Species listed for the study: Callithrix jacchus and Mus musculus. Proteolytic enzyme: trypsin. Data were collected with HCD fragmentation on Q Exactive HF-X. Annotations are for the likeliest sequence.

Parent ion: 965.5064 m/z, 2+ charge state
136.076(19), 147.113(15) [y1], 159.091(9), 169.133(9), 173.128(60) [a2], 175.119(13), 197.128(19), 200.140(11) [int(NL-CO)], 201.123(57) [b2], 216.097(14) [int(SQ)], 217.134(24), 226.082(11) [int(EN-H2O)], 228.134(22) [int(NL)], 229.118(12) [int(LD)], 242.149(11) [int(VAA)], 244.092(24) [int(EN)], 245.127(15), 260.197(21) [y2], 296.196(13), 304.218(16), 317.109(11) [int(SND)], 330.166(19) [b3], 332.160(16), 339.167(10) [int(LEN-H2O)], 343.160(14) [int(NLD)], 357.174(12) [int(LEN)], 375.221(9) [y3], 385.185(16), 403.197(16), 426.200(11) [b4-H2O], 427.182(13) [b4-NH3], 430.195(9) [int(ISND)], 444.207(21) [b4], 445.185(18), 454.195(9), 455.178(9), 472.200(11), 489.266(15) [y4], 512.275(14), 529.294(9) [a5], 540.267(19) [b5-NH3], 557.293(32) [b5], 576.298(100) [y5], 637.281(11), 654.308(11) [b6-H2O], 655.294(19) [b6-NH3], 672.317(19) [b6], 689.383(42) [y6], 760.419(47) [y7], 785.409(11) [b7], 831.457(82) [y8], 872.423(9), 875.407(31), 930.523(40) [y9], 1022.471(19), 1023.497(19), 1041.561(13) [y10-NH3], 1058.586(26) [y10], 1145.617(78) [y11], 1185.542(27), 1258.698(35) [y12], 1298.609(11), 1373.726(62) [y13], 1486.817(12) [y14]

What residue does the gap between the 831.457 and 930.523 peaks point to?
The difference is 99.066, which corresponds to valine (V), residue mass 99.068.

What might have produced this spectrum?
{"SLENLDLSQVAAISNDLK": 0.99}

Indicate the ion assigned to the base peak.
m/z 576.298 is labelled y5, which refers to the last 5 residues (SNDLK), charge 1+.

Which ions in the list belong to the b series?
b2, b3, b4, b5, b6 and b7.

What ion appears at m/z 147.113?
For m/z 147.113, the assignment is y1: the last residue (K), charge 1+.

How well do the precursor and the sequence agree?
Expected m/z 965.5100; deviation -3.7 ppm.